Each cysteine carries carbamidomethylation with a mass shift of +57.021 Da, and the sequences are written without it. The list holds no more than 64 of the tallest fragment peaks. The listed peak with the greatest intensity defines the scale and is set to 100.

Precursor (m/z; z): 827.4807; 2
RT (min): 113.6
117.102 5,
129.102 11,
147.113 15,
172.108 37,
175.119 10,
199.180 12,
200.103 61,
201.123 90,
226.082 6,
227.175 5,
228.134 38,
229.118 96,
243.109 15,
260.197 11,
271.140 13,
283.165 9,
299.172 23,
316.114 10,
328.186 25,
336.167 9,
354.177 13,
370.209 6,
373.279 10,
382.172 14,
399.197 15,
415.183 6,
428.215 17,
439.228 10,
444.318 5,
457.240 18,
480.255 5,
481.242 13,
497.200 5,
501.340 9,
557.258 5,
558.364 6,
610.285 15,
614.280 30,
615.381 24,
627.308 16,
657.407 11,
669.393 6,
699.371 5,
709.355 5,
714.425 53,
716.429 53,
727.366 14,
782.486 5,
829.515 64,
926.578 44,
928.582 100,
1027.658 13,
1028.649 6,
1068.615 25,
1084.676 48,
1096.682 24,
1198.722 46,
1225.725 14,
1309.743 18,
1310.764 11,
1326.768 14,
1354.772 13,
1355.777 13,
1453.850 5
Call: DIVQNGVVLTGGGALIK (confidence 0.99)
Mods: none
Molecular formula: C73H128N20O23
Precursor mass error: +0.4 ppm
Explained intensity: 62%
Ions assigned:
y10: 928.582
b2: 229.118
a2: 201.123
y9: 829.515
y8: 716.429
y12: 1084.676
y13: 1198.722
internal VQ: 228.134
b3: 328.186
y7: 615.381
internal GGAL: 299.172
y14-NH3: 1309.743
b6: 627.308
b6-NH3: 610.285
y1: 147.113
internal QN: 243.109
internal VQNG: 399.197
y14: 1326.768
internal NGV: 271.140
y11: 1027.658
internal LI-CO: 199.180
y1-H2O: 129.102
y2: 260.197
y14-NH3+i: 1310.764
y3: 373.279
y5: 501.340
y11+i: 1028.649
y6: 558.364
internal NGVV: 370.209
y4: 444.318
b7-NH3: 709.355
internal LI: 227.175

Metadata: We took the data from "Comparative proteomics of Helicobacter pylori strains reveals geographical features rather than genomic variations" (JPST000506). Sample conditions: organism: Helicobacter pylori. For digestion, trypsin was used.